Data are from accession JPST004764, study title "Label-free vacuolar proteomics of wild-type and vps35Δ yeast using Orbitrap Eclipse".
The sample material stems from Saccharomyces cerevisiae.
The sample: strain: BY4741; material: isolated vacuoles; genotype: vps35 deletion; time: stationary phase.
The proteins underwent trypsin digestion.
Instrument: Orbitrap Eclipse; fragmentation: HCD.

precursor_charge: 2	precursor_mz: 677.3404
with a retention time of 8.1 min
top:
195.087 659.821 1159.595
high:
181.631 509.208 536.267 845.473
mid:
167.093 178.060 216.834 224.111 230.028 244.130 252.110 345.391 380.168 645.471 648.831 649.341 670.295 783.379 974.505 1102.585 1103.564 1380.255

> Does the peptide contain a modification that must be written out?
No modification to report.

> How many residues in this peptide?
Its length is 13 residues.

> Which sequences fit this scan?
1. GHGQEPVISSSQK, very strong, 99%

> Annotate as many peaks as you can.
* 536.267 = y5
* 649.341 = y6
* 845.473 = y8
* 974.505 = y9
* 1102.585 = y10
* 1159.595 = y11
* 648.831 = y12^2
* 195.087 = b2
* 252.110 = b3
* 380.168 = b4
* 509.208 = b5
* 167.093 = a2
* 224.111 = a3